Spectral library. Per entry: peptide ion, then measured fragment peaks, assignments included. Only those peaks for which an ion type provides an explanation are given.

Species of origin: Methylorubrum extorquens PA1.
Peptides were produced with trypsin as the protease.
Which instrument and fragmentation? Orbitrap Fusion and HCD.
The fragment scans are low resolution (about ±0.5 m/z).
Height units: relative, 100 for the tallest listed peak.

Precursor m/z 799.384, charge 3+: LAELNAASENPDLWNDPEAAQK
> 130.19,11% "y1-17"
> 146.98,23% "y1"
> 157.25,12% "a2"
> 159.14,43% "imm W"
> 185.13,22% "b2"
> 258.20,18% "y2-17"
> 275.06,15% "y2"
> 314.14,22% "b3"
> 322.16,17% "y6^2+"
> 346.29,15% "y3"
> 417.10,14% "y4"
> 427.34,13% "b4"
> 530.03,15% "y9^2+"
> 612.34,13% "b6"
> 643.32,100% "y6"
> 644.32,18% "y6 isotope"
> 666.32,11% "b7-17"
> 683.55,16% "b7 or y12-18^2+"
> 692.27,34% "y12^2+"
> 758.48,26% "y7"
> 872.44,36% "y8"
> 873.60,12% "y8 isotope"
> 899.54,11% "b9"
> 1013.53,18% "b10"
> 1041.51,13% "y9-17"
> 1058.56,27% "y9"
> 1171.73,20% "y10"
> 1383.70,11% "y12"
Reliability: 99%

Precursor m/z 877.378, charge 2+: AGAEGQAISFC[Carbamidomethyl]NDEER
> 175.15,13% "y1"
> 304.01,18% "y2"
> 329.16,24% "b4"
> 514.32,20% "b6"
> 568.14,18% "b7-17"
> 584.98,34% "b7 or y9^2+"
> 662.39,23% "y5"
> 813.47,20% "y14^2+"
> 1056.48,100% "y8"
> 1057.37,15% "y8 isotope"
> 1169.71,22% "y9"
> 1240.48,22% "y10"
Reliability: 99%

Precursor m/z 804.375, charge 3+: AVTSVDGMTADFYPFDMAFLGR
> 120.22,34% "imm F"
> 136.19,100% "imm Y"
> 143.14,15% "a2"
> 492.36,17% "y4"
> 527.21,35% "y9^2+"
> 563.39,32% "y5"
> 589.44,11% "b12-18^2+"
> 608.87,11% "y10^2+"
> 694.47,16% "y6"
> 809.47,20% "y7"
> 956.44,46% "y8"
> 957.54,14% "y8 isotope"
> 1053.59,59% "y9"
> 1054.53,45% "y9 isotope"
Reliability: 99%

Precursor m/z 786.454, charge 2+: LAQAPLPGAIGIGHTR
> 185.13,16% "b2"
> 285.11,30% "a3"
> 313.06,100% "b3"
> 367.28,10% "b4-17"
> 384.14,46% "b4"
> 385.26,15% "b4 isotope"
> 441.42,11% "y9^2+"
> 470.15,16% "y4"
> 489.60,35% "y10^2+"
> 546.27,14% "y11^2+"
> 576.37,18% "b6-18"
> 595.32,37% "y12^2+"
> 640.36,20% "y6"
> 978.47,64% "y10"
> 1188.72,64% "y12"
Reliability: 99%

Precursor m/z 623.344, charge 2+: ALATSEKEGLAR
> 157.10,57% "a2 or y1-18"
> 175.19,10% "y1"
> 185.12,56% "b2"
> 246.17,8% "y2"
> 256.19,15% "b3"
> 357.29,8% "b4"
> 416.26,21% "y4"
> 445.23,22% "y8^2+"
> 496.04,58% "y9^2+"
> 531.45,100% "y10^2+"
> 545.37,25% "y5"
> 546.37,7% "y5 isotope"
> 587.99,23% "y11^2+"
> 614.37,38% "parent-18^2+"
> 673.41,22% "y6"
> 802.57,24% "y7"
> 803.52,8% "y7 isotope"
> 889.51,35% "y8"
> 972.55,13% "y9-18 or a10"
> 973.55,29% "y9-17"
> 974.39,21% "y9-17 isotope"
> 990.64,28% "y9"
> 991.49,7% "y9 isotope"
> 1061.56,33% "y10"
Reliability: 99%